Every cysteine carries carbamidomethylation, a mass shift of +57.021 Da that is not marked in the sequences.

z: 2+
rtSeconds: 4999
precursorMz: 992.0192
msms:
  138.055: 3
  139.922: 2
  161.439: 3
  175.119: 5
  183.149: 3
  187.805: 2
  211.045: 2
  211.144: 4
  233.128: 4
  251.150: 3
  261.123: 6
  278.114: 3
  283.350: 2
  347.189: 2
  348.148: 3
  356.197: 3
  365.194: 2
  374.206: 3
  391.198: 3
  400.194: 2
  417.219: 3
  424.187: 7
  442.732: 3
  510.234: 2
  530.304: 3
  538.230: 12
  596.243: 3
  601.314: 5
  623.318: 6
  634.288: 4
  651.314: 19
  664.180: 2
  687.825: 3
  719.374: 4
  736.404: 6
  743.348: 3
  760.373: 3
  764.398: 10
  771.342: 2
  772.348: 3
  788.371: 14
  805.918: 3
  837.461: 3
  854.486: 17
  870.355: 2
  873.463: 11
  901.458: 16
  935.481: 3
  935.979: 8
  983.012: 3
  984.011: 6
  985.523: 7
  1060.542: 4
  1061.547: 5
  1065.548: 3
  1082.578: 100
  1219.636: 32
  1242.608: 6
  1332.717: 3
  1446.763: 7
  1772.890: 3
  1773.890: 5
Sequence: IPYYNIHPMPVQLNQR
Certainty: almost certain
Alternatives: none
Modifications: none
Error: +2.1 ppm
Explained intensity: 80%
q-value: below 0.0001
Protein's organism: Dicentrarchus labrax
Neutral mass: 1982.024 Da
Residues whose order the peaks leave open: P10-Q12, N14-Q15
Assignments: 175.119 is y1, 183.149 is a2, 211.144 is b2, 233.128 is int(PY-CO), 251.150 is int(IH), 261.123 is int(PY), 278.114 is int(YN), 356.197 is b3-H2O, 365.194 is int(NIH), 374.206 is b3, 391.198 is int(YNI), 400.194 is y3-NH3, 417.219 is y3, 424.187 is int(PYY), 530.304 is y4, 538.230 is int(PYYN), 623.318 is a5, 634.288 is b5-NH3, 651.314 is b5, 736.404 is a6, 764.398 is b6, 788.371 is int(PYYNIH), 837.461 is y7-NH3, 854.486 is y7, 873.463 is a7, 901.458 is b7, 935.481 is y15²⁺, 983.012 is prec-H2O²⁺, 985.523 is y8, 1065.548 is y9-NH3, 1082.578 is y9, 1219.636 is y10, 1332.717 is y11, 1446.763 is y12, 1772.890 is y14, 1773.890 is y14 M+1

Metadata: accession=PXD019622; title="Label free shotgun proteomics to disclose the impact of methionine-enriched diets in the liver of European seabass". Sample from Dicentrarchus labrax. Sample details: material: liver; time: 85 days of feeding. Proteins were cut into peptides with trypsin. The peptides were measured on Q Exactive.